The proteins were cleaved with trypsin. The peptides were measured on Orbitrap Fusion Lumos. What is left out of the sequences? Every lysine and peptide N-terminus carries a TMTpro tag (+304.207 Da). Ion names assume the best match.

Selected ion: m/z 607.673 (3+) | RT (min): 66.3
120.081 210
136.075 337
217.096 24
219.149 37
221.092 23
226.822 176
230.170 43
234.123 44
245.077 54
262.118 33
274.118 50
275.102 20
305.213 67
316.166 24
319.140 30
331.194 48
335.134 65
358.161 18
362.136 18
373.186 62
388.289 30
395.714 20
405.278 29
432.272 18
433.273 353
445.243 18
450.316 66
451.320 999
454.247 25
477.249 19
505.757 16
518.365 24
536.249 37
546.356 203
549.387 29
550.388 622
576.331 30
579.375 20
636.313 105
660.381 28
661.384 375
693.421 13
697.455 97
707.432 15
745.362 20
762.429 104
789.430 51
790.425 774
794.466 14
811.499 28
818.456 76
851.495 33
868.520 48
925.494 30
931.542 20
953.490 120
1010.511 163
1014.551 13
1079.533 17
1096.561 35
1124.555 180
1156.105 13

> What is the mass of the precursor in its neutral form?
The calculation (m/z − 1.00728) × 3 returns 1819.997 Da.

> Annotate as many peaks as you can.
{"451.32": "y1", "550.39": "y2", "697.46": "y3", "811.50": "y4", "868.52": "y5", "433.27": "b1", "546.36": "b2", "661.38": "b3", "790.43": "b4", "953.49": "b5", "1010.51": "b6", "1124.56": "b7", "794.47": "y4-NH3", "851.50": "y5-NH3", "1014.55": "y6-NH3", "405.28": "a1", "518.37": "a2", "762.43": "a4", "925.49": "a5", "1096.56": "a7", "221.09": "YG internal", "234.12": "NF-CO internal", "245.08": "DE internal", "262.12": "NF internal", "319.14": "GNF internal", "335.13": "YGN internal", "358.16": "IDE internal", "120.08": "imm F", "136.08": "imm Y", "305.21": "tag ion"}

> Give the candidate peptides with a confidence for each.
QIDEYGNFVK - secure, 99%

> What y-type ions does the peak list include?
y1, y2, y3, y4 and y5.